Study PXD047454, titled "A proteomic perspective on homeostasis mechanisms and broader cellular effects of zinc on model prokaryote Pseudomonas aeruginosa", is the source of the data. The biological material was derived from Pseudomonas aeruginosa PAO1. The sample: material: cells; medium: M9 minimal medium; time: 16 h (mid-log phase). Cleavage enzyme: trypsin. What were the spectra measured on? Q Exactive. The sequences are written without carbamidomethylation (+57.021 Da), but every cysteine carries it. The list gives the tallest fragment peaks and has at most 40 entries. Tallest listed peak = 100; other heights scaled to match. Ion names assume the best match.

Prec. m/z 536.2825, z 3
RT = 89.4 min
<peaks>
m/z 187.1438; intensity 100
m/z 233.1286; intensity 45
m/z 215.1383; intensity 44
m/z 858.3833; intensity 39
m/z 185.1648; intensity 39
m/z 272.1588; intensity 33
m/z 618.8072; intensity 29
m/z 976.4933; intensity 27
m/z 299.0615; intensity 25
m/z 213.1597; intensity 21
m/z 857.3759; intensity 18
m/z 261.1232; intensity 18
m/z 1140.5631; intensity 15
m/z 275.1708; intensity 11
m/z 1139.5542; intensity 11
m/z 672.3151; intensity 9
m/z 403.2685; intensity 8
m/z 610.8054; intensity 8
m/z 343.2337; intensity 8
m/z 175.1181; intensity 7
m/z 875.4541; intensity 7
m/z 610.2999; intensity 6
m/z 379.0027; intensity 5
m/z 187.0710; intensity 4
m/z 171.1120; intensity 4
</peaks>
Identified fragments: 275.1708 -> y3, 403.2685 -> y4, 976.4933 -> y9, 1139.5542 -> y10, 618.8072 -> y11^2, 215.1383 -> b2, 272.1588 -> b3, 610.2999 -> y11-NH3^2, 187.1438 -> a2, 171.1120 -> int(LG), 233.1286 -> int(PY-CO), 261.1232 -> int(PY), 610.8054 -> y11-NH3^2+i
Call: TLGVPYTDEDIKGAK - 0.99
Elemental formula: C71H115N17O25
Calculated mass: 1605.8250 Da
Mass error: +0.4 ppm
Backbone bonds with an ion: 7 of 14
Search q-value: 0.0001
Organism: Pseudomonas aeruginosa
Order not shown by the fragments: T1-L2, T7-I11, G13-K15